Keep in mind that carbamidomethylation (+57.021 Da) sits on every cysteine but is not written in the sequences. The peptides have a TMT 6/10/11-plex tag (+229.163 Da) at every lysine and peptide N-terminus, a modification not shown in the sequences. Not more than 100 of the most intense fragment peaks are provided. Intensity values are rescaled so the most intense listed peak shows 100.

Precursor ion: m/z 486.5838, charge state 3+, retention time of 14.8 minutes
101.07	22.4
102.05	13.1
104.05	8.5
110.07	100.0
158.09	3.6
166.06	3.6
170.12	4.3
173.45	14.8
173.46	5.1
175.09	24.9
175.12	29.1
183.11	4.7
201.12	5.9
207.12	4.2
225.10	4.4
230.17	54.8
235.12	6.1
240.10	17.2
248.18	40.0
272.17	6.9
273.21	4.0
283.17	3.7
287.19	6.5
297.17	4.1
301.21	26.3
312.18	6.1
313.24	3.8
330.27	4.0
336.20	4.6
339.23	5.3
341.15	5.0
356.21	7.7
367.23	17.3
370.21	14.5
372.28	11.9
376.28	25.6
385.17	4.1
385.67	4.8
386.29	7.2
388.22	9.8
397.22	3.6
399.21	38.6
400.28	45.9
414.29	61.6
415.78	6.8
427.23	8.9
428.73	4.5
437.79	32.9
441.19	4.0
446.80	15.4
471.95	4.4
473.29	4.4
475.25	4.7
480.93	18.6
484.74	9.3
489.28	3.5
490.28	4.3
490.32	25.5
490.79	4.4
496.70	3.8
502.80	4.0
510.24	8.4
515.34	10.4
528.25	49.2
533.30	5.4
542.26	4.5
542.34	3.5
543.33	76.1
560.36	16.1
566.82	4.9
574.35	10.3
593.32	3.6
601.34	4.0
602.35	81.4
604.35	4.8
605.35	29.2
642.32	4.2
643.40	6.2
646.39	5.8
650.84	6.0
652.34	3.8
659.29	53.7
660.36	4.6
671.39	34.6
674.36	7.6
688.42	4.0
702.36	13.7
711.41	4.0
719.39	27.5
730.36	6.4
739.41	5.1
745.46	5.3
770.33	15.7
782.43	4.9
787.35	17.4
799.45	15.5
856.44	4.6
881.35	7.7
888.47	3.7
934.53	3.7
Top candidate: ALEQQMESHR 99%
Chemical formula: C57[13C]4H101N18[15N]O20S | Monoisotopic mass: 1456.7296 Da | Precursor error: +0.0 ppm | Explained intensity: 47% | Species: Homo sapiens | Residues whose order the peaks leave open: none
Peak assignments: H immonium at 110.07, b3 at 543.33, b2 at 414.29, tag ion at 230.17, y5 at 659.29, y4 at 528.25, y3 at 399.21, b4 at 671.39, y1 at 175.12, b1 at 301.21, Q immonium at 101.07, y6 at 787.35, y6-NH3 at 770.33, b5 at 799.45, E immonium at 102.05, a3 at 515.34, M immonium at 104.05, y4-H2O at 510.24, a2 at 386.29, a4 at 643.40, y2 at 312.18, b5-NH3 at 782.43, y6-NH3++ at 385.67, int(SH) at 225.10, y6-H2O++ at 385.17, a1 at 273.21, y1-NH3 at 158.09

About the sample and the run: Taxonomy: Homo sapiens. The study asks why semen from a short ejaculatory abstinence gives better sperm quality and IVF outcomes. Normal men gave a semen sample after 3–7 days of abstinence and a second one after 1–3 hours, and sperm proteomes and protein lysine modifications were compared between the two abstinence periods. Conditions of this sample: material: sperm from semen; clinical group: normal. Protein cleavage by trypsin. Spectra were acquired by HCD fragmentation; the instrument was Orbitrap Fusion.